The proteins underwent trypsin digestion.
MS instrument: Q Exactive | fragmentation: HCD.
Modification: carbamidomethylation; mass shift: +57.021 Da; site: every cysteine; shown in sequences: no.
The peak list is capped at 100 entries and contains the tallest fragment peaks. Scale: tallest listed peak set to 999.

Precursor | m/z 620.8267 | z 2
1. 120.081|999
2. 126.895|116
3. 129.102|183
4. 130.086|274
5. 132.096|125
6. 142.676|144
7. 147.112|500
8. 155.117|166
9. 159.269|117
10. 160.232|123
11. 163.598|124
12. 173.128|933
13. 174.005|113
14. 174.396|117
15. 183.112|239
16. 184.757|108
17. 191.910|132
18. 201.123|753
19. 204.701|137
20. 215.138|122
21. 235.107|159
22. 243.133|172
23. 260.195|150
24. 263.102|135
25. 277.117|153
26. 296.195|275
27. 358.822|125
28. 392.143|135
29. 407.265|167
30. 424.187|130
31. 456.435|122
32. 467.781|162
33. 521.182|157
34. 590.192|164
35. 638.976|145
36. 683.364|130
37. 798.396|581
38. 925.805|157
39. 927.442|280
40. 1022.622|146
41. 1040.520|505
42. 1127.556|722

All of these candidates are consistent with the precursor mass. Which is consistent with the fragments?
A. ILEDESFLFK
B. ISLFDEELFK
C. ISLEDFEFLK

Answer: C (ISLEDFEFLK). b and y ions that find a matching peak: 3 for A, 6 for B and 9 for C.

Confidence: almost certain
Peaks accounted for:
* 120.081 = Imm-F
* 129.102 = y1-H2O
* 130.086 = y1-NH3
* 147.112 = y1
* 173.128 = a2
* 183.112 = b2-H2O
* 201.123 = b2
* 215.138 = int LE-CO
* 235.107 = int DF-CO
* 243.133 = int LE
* 260.195 = y2
* 263.102 = int DF
* 277.117 = int FE
* 296.195 = b3-H2O
* 392.143 = int EDF
* 407.265 = y3
* 424.187 = int FEF
* 521.182 = int EDFE
* 683.364 = y5
* 798.396 = y6
* 927.442 = y7
* 1040.520 = y8
* 1127.556 = y9